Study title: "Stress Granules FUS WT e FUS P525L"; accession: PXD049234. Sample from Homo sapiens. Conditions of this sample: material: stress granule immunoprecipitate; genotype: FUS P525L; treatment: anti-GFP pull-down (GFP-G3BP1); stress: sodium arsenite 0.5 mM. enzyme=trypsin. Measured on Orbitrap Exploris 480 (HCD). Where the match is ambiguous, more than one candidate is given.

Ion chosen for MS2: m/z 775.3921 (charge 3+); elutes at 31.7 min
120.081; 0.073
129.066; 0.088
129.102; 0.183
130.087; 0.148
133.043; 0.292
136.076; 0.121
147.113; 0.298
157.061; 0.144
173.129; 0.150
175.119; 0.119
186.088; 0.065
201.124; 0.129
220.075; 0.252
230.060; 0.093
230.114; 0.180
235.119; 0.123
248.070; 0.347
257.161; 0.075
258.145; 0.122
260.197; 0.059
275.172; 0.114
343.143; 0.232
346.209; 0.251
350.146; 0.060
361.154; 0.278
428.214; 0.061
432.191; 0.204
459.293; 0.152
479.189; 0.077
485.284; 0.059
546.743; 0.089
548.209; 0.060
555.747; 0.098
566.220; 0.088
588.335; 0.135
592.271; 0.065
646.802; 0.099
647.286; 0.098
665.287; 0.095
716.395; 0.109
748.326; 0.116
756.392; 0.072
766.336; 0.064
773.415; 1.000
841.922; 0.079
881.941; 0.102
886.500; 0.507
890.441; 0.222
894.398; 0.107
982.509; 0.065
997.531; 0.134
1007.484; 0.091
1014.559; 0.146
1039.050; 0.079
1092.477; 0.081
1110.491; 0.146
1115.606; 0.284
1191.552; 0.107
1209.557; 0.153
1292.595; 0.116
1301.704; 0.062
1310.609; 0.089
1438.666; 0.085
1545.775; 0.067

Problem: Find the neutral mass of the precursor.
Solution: Neutral mass: 2323.154 Da; formula: (m/z − 1.00728) × 3.

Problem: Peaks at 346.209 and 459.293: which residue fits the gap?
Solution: The gap is 113.084, which matches leucine or isoleucine (L/I), residue mass 113.084.

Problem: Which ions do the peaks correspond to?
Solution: y1-H2O = 129.102, y1-NH3 = 130.087, a1 = 133.043, y1 = 147.113, int. SL-CO = 173.129, int. GQ = 186.088, int. SL = 201.124, a2 = 220.075, b2-H2O = 230.060, int. TQ = 230.114, int. PH = 235.119, b2 = 248.070, y2-H2O = 257.161, y2-NH3 = 258.145, y2 = 275.172, b3-H2O = 343.143, y3 = 346.209, int. PHD = 350.146, b3 = 361.154, int. LGQE = 428.214, b4 = 432.191, y4 = 459.293, int. PHDE = 479.189, b10-H2O++ = 546.743, b10++ = 555.747, int. PHDES = 566.220, y5 = 588.335, b12-H2O++ = 646.802, int. PHDESV = 665.287, y6 = 716.395, y7-NH3 = 756.392, y7 = 773.415, y15++ = 841.922, y16-NH3++ = 881.941, y8 = 886.500, y16++ = 890.441, y18++ = 982.509, y9-NH3 = 997.531, y9 = 1014.559, y19++ = 1039.050, b10-H2O = 1092.477, b10 = 1110.491, y10 = 1115.606, b11-H2O = 1191.552, b11 = 1209.557, b12-H2O = 1292.595, y12 = 1301.704, b12 = 1310.609, b13 = 1438.666, y14 = 1545.775

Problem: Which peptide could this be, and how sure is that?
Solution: C[Carbamidomethyl]SLALPHDESVTQLGQELAQK
Posterior probability: 0.99
Lower-ranked matches: none in contention

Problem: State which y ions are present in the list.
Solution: y1, y2, y3, y4, y5, y6, y7, y8, y9, y10, y12, y14, y15, y16, y18 and y19.

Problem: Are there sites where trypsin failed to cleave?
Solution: There are none.

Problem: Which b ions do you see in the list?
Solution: b2, b3, b4, b10, b11, b12 and b13.

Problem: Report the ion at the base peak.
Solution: Peak m/z 773.415 -> y7: the last 7 residues (GQELAQK), charge 1+.